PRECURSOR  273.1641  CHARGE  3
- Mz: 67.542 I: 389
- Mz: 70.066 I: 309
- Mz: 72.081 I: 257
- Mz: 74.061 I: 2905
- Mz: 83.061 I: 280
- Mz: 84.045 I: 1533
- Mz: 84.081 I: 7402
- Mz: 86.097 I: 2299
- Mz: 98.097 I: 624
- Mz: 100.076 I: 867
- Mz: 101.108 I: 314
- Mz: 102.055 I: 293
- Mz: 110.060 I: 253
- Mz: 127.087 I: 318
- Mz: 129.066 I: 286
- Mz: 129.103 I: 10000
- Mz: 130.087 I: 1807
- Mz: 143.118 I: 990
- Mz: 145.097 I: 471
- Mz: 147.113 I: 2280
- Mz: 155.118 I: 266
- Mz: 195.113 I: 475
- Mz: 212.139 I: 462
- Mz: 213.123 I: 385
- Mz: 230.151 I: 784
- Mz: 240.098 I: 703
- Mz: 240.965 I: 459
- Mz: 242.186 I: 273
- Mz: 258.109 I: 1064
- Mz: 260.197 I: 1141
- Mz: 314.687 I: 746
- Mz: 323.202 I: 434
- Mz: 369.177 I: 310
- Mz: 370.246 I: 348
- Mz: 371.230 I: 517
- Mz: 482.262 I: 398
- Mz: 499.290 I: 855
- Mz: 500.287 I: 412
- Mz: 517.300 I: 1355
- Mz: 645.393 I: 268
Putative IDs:
1) ATKEQLK: 0.98
Chemical formula: C35H64N10O12
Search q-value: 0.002
From protein: Albumin (ALB, P02768)
Position in protein: 563-569
Protein's organism: Homo sapiens
Marked peaks: 129.103 -> y1-H2O, 84.081 -> immonium K-NH3, 74.061 -> y1++, 86.097 -> immonium L/I, 147.113 -> y1, 130.087 -> y1-NH3, 84.045 -> immonium E-H2O, 517.300 -> y4, 260.197 -> y2, 499.290 -> y4-H2O, 314.687 -> y5-NH3++, 371.230 -> y3-NH3, 145.097 -> a2, 323.202 -> y5++, 370.246 -> y3-H2O, 101.108 -> immonium K, 102.055 -> immonium E, 242.186 -> y2-H2O, 645.393 -> y5

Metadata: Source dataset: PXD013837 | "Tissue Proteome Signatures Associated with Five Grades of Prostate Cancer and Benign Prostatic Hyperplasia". Sample origin: Homo sapiens. Label-free proteomics profiled prostate tissues from prostate cancer patients across five Gleason-based grades relative to benign prostatic hyperplasia to find proteins that separate low and high grade disease. This deposit contains only the five benign prostatic hyperplasia tissues. Sample conditions: material: prostate tissue; clinical group: benign prostatic hyperplasia. Protein cleavage by trypsin. These are HCD spectra acquired on Q Exactive.